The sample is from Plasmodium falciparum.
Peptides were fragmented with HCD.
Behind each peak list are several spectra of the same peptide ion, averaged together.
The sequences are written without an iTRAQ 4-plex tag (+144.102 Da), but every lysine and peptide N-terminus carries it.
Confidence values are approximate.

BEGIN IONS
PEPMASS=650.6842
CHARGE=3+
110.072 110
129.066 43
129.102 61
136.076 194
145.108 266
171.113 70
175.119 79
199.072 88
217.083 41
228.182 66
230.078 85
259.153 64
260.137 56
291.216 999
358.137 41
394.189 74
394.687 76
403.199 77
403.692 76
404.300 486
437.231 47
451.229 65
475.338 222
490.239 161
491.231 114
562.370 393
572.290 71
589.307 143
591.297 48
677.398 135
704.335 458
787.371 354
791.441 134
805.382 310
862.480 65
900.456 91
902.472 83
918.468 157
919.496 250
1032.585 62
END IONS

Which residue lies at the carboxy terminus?
That is lysine (K).

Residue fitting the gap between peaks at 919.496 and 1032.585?
The observed gap, 113.089, agrees with the residue mass of leucine or isoleucine (L/I), 113.084.

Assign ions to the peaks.
291.216 y1 +K, 404.300 y2 +L, 475.338 y3 +A, 562.370 y4 +S, 677.398 y5 +D, 791.441 y6 +N, 862.480 y7 +A, 919.496 y8 +G, 1032.585 y9 +L, 259.153 b1 +N, 490.239 b4 +GSS, 589.307 b5 +V, 704.335 b6 +D, 805.382 b7 +T, 918.468 b8 +L, 902.472 y8-NH3, 787.371 b7-H2O, 900.456 b8-H2O, 129.066 GA internal, 171.113 LG internal, 199.072 DT-H2O internal, 217.083 DT internal, 230.078 ND internal, 358.137 GAND internal, 145.108 whole tag

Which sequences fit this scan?
NGSSVDTLLGANDSALK [almost certain, 99%]

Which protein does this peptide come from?
Thioredoxin 1 (TRX1, Q7KQL8), residues 80 to 96.

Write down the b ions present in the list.
b1, b4, b5, b6, b7 and b8.

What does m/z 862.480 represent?
At m/z 862.480: y7, corresponding to the last 7 residues (ANDSALK), charge 1+.